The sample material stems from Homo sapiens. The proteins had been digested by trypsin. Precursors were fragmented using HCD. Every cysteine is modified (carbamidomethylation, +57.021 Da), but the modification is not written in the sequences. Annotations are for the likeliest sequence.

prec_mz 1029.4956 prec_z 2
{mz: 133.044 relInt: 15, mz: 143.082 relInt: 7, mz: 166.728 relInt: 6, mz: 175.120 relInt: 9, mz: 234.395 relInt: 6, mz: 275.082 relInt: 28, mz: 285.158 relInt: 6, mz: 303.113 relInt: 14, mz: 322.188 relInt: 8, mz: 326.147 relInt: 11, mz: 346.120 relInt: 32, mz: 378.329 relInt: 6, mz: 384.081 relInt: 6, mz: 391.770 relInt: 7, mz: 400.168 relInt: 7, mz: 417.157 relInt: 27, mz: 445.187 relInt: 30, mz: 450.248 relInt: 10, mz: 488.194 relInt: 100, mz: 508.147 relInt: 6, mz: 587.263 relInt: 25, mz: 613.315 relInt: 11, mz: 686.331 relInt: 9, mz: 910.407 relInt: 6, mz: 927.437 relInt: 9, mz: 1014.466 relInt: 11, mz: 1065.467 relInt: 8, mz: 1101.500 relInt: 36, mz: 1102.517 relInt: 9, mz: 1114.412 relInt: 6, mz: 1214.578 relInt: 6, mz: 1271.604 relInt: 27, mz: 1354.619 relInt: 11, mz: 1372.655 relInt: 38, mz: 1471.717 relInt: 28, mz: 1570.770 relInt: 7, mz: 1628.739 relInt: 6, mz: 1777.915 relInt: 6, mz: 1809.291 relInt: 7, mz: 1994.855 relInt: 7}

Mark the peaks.
| m/z | ion |
|---|---|
| 175.12 | y1 +R |
| 322.19 | y2 +F |
| 450.25 | y3 +Q |
| 613.32 | y4 +Y |
| 927.44 | y7 +GQE |
| 1014.47 | y8 +S |
| 1101.50 | y9 +S |
| 1214.58 | y10 +L |
| 1271.60 | y11 +G |
| 1372.66 | y12 +T |
| 1471.72 | y13 +V |
| 143.08 | b1 +(+43.01)-V |
| 303.11 | b2 +C |
| 417.16 | b3 +N |
| 488.19 | b4 +A |
| 587.26 | b5 +V |
| 686.33 | b6 +V |
| 910.41 | y7-NH3 |
| 275.08 | internal CN |
| 285.16 | internal NAV |
| 346.12 | internal CNA |
| 445.19 | internal CNAV |
| 133.04 | imm. C(cam) |

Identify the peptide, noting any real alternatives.
(+43.01)-VCNAVVTGLSSGQEYQFR (very strong)

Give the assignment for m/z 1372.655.
Ion y12 is the peak at m/z 1372.655: the last 12 residues (TGLSSGQEYQFR), charge 1+.